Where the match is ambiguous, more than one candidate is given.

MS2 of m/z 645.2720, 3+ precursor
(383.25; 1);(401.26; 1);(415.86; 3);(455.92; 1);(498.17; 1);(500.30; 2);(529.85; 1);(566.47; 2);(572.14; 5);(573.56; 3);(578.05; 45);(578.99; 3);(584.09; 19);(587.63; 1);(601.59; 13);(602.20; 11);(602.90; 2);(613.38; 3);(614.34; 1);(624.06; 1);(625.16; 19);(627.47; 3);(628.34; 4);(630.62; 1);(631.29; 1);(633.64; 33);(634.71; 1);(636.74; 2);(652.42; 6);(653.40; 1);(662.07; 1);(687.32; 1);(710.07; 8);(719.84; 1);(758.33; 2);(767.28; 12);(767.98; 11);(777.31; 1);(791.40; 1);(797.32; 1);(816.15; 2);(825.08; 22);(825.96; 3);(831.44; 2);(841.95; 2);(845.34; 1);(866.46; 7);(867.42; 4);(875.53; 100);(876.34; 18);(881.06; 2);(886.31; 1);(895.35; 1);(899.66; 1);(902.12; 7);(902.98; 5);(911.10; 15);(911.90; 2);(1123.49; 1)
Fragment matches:
mz,ion
875.53,y16(2+)
578.05,y5
825.08,y15(2+)
584.09,y16(3+)
911.10,y17(2+)
601.59,y11(2+) or y17-18(3+)
767.28,y14(2+)
710.07,y13(2+)
866.46,y16-18(2+)
652.42,y12(2+)
578.99,y5+i
415.86,y7(2+)
573.56,y10(2+)
Best match: LATDDDTGSNNHDNETSK
Confidence: 0.99
Formula: C74H116N24O37
Monoisotopic mass: 1932.7933 Da
Precursor mass error: +0.4 ppm
Backbone bonds with an ion: 9 of 17
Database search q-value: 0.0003
Measured neutral mass: 1932.794 Da

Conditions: Species in the dataset: Bathymodiolus thermophilus and Bathymodiolus azoricus. Conditions of this sample: material: gill tissue. Protease used: trypsin. Fragment m/z values are accurate only to about 0.5.